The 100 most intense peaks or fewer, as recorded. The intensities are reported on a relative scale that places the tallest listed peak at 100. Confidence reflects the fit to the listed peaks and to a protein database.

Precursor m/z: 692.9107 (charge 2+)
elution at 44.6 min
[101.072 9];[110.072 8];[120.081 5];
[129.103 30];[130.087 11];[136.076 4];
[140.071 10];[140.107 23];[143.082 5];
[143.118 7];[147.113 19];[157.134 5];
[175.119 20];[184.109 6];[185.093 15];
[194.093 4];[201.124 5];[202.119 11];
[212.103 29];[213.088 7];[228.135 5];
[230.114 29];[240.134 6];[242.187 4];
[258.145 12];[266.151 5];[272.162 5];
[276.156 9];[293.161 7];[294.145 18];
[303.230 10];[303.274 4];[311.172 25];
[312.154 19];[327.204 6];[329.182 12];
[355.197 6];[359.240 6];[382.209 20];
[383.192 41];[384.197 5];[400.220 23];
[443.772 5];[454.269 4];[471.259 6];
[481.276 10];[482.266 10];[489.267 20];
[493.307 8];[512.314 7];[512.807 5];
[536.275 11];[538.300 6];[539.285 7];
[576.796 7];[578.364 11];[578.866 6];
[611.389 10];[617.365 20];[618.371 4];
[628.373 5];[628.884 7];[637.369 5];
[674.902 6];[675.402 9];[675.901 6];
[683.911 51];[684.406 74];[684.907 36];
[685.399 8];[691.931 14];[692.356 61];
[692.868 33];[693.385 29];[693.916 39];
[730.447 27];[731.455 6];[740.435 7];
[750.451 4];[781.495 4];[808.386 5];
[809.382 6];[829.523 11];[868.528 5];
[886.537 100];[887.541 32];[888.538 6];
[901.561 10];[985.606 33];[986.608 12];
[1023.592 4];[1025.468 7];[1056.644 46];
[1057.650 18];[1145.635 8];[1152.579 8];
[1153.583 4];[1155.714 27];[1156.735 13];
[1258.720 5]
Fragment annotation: 147.113 is y1 +K, 276.156 is y2 +E, 489.267 is y4 +NV, 617.365 is y5 +K, 730.447 is y6 +I, 829.523 is y7 +V, 886.537 is y8 +G, 443.772 is y8(2+), 985.606 is y9 +V, 493.307 is y9(2+), 1056.644 is y10 +A, 1155.714 is y11 +V, 578.364 is y11(2+), 628.884 is y12(2+) +T, 230.114 is b2 +QT, 329.182 is b3 +V, 400.220 is b4 +A, 129.103 is y1-H2O, 130.087 is y1-NH3, 258.145 is y2-H2O, 471.259 is y4-H2O, 868.528 is y8-H2O, 212.103 is b2-H2O, 213.088 is b2-NH3, 311.172 is b3-H2O, 312.154 is b3-NH3, 382.209 is b4-H2O, 383.192 is b4-NH3, 481.276 is b5-H2O, 482.266 is b5-NH3, 538.300 is b6-H2O, 539.285 is b6-NH3, 637.369 is b7-H2O, 750.451 is b8-H2O, 101.072 is a1, 202.119 is a2, 683.911 is p-H2O(2+), 684.406 is p-NH3(2+), 201.124 is internal-TV, 228.135 is internal-AVG, 242.187 is internal-IK, 272.162 is internal-TVA, 327.204 is internal-VAVG, 384.197 is b4-NH3+i, 578.866 is y11(2+)+i, 618.371 is y5+i, 684.907 is p-NH3(2+)+i, 731.455 is y6+i, 887.541 is y8+i, 888.538 is y8+2i, 986.608 is y9+i, 1057.650 is y10+i
Putative peptide: QTVAVGVIKNVEK
ID confidence: almost certain
Runners-up: none in contention
Mods: none
Theoretical neutral mass: 1383.8086 Da
Precursor error: -1.2 ppm
Share of listed intensity explained: 65%
Species: Homo sapiens

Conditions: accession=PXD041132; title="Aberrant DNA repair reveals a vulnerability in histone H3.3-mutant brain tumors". Organism(s): Homo sapiens. Conditions of this sample: strain: U2OS; material: cells (histone gel bands from total extract). enzyme=trypsin. Precursors were fragmented using HCD; instrument: Q Exactive HF.